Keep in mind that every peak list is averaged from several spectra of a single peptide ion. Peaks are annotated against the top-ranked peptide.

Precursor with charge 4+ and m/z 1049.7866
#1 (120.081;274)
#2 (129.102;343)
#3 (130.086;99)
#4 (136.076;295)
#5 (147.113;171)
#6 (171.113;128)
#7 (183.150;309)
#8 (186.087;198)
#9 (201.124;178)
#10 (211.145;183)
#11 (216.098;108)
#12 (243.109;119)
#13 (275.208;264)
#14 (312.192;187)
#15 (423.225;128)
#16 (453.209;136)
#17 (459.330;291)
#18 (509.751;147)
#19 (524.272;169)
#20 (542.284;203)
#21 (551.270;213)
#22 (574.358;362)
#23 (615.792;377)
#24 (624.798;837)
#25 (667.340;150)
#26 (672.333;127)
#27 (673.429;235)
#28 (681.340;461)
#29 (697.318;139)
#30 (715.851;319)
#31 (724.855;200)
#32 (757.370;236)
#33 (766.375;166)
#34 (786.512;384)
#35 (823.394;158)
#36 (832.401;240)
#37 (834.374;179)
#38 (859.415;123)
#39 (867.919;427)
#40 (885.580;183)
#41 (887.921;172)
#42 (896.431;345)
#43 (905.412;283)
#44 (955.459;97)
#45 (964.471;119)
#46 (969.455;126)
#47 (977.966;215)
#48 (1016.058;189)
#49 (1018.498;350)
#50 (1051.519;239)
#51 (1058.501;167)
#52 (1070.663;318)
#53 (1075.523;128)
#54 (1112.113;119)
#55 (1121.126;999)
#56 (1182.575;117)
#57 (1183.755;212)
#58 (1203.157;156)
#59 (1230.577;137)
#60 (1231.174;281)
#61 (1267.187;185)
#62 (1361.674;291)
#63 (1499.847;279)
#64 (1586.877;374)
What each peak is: 129.102 y1-H2O, 130.086 y1-NH3, 136.076 immonium Y, 147.113 y1, 171.113 internal LG, 183.150 internal PI-CO, 186.087 internal GQ, 201.124 b2, 211.145 internal PI, 275.208 y2, 312.192 internal PIT, 453.209 b8 2+, 459.330 y4, 509.751 b9 2+, 542.284 internal PITET, 551.270 b10-H2O 2+, 574.358 y5, 615.792 b11-H2O 2+, 624.798 b11 2+, 672.333 b12-H2O 2+, 673.429 y6, 681.340 b12 2+, 697.318 b6, 715.851 b13-H2O 2+, 724.855 b13 2+, 766.375 b14-H2O 2+, 786.512 y7, 834.374 b7, 859.415 b16-H2O 2+, 885.580 y8, 887.921 b17-H2O 2+, 905.412 b8, 969.455 b18-H2O 2+, 1016.058 y20 2+, 1018.498 b9, 1070.663 y10, 1112.113 y22-H2O 2+, 1121.126 y22 2+, 1183.755 y11, 1230.577 b11-H2O, 1231.174 y24 2+, 1361.674 b12, 1499.847 y15, 1586.877 y16
Rank 1: ISEETHHALTELSTN[Deamidated]AGYPITETLSGSGDLGQVLVDAIKK (prob. 0.99)
Elemental formula: C182H295N47O66
Monoisotopic mass: 4195.1172 Da
Share of listed intensity explained: 75%
Organism: Escherichia coli

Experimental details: Sample: Escherichia coli. Fragmentation was carried out by HCD.